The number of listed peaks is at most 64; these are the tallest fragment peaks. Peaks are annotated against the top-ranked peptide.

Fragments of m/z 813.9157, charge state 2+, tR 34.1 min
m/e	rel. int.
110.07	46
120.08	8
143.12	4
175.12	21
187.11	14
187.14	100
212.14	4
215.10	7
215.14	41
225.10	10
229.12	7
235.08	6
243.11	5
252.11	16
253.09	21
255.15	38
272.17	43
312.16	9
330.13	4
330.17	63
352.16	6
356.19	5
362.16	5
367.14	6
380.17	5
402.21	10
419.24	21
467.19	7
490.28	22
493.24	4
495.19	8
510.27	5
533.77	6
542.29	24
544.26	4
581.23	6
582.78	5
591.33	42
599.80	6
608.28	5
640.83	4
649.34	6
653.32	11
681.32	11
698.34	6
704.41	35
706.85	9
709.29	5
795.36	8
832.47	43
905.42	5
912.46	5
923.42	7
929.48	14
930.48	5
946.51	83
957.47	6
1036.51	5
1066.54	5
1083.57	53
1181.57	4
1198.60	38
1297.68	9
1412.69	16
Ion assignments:
110.07	imm H
120.08	imm F
175.12	y1
187.11	DV-CO internal
187.14	a2
215.10	DV internal
215.14	b2
225.10	DH-CO internal
229.12	LD internal
243.11	NQ internal
252.11	HN internal
253.09	DH internal
255.15	y2-NH3
272.17	y2
312.16	b3-H2O
330.13	DVD internal
330.17	b3
352.16	VDH internal
356.19	NQL internal
367.14	DHN internal
380.17	HNQ internal
402.21	y3-NH3
419.24	y3
467.19	DVDH internal
490.28	y4
495.19	DHNQ internal
533.77	y9-NH3²⁺
542.29	y9²⁺
544.26	b5
591.33	y5
599.80	y10²⁺
649.34	y11²⁺
653.32	a6
681.32	b6
698.34	y12-NH3²⁺
704.41	y6
706.85	y12²⁺
795.36	b7
832.47	y7
905.42	b8-H2O
923.42	b8
929.48	y8-NH3
946.51	y8
1036.51	b9
1066.54	y9-NH3
1083.57	y9
1181.57	y10-NH3
1198.60	y10
1297.68	y11
1412.69	y12
Best candidate: TLDVDHNQLTAFPR (almost certain, 99%)
PTMs: none; Molecular formula: C71H111N21O23; Theoretical neutral mass: 1625.8162 Da; Mass error: +0.4 ppm; Share of listed intensity explained: 94%; Stretches of unproven order: T1-L2

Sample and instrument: Sample conditions: run type: standard. The data were collected using HCD fragmentation. The sample consists of synthetic peptides.